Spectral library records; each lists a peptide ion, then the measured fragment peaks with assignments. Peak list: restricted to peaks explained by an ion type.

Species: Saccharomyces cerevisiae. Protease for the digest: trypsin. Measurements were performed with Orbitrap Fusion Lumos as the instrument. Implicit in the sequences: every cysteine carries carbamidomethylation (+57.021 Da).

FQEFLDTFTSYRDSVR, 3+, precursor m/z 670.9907
  mz 175.119, abundance 58, label y1
  mz 231.113, abundance 15, label int(TF-H2O)
  mz 240.098, abundance 12, label int(QE-H2O)
  mz 248.139, abundance 11, label a2
  mz 249.123, abundance 36, label int(TF)
  mz 258.108, abundance 24, label int(QE)
  mz 259.108, abundance 91, label b2-NH3
  mz 276.134, abundance 211, label b2
  mz 277.118, abundance 22, label int(EF)
  mz 361.219, abundance 111, label y3
  mz 376.187, abundance 10, label int(FLD)
  mz 388.150, abundance 36, label b3-NH3
  mz 405.177, abundance 77, label b3
  mz 441.725, abundance 11, label y7++
  mz 476.246, abundance 17, label y4
  mz 492.249, abundance 16, label y8++
  mz 552.245, abundance 10, label b4
  mz 565.783, abundance 33, label y9++
  mz 607.302, abundance 14, label y10-H2O++
  mz 616.306, abundance 352, label y10++
  mz 664.815, abundance 16, label y11-H2O++
  mz 665.314, abundance 24, label prec-NH3+++
  mz 673.820, abundance 252, label y11++
  mz 730.362, abundance 275, label y12++
  mz 778.384, abundance 12, label y6-NH3
  mz 794.892, abundance 14, label y13-H2O++
  mz 803.896, abundance 451, label y13++
  mz 859.412, abundance 155, label y14-H2O++
  mz 865.416, abundance 42, label y7-NH3
  mz 868.417, abundance 999, label y14++
  mz 923.446, abundance 11, label y15-H2O++
  mz 923.933, abundance 235, label y15-NH3++
  mz 932.446, abundance 56, label y15++
  mz 966.464, abundance 48, label y8-NH3
  mz 1113.531, abundance 30, label y9-NH3
  mz 1214.578, abundance 24, label y10-NH3
  mz 1329.605, abundance 32, label y11-NH3
  mz 1442.689, abundance 11, label y12-NH3
Confidence in the match: firm, 99%